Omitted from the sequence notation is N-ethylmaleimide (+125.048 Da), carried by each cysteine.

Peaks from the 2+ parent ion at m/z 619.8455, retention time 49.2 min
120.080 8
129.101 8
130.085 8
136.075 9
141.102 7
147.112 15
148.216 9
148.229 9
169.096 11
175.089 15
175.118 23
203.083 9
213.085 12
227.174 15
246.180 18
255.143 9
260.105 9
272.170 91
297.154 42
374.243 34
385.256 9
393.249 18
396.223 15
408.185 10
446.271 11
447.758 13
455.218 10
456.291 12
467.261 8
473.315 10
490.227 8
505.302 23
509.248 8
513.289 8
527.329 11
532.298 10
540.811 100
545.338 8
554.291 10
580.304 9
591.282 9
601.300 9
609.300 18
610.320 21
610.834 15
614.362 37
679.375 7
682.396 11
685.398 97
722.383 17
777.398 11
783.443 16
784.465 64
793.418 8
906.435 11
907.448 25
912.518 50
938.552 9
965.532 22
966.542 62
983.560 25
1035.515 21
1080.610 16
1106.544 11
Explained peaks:
ion	m/z
y(1)+	175.118
y(2)+	272.170
y(3)+	385.256
y(4)+	456.291
y(5)+	527.329
y(6)+	614.362
y(7)+	685.398
y(8)+	784.465
y(9)+	912.518
y(10)+	983.560
y(11)+	1080.610
y(11)++	540.811
b(5)+	455.218
b(6)+	554.291
y(2)-NH3+	255.143
y(9)-H2O++	447.758
y(10)-NH3+	966.542
y(11)-NH3++	532.298
prec-H2O++	610.834
internal PA-CO	141.102
internal PA	169.096
internal PAQ	297.154
internal PAQV	396.223
internal PAQVA	467.261
Peptide candidates:
* ASPAQVASAALPR 50%
* ASPAQVASAAIPR 50%
I/L variants: identical fragment masses.
Neutral mass: 1237.676 Da

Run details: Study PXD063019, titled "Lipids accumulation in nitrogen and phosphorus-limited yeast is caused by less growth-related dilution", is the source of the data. Species listed for the study: Yarrowia lipolytica and Rhodotorula toruloides. Sample conditions: strain: IFO0880; material: cells; method: label-free data-dependent acquisition, Orbitrap Fusion Lumos. Enzymatic digestion was performed using trypsin. Ions fragmented via HCD.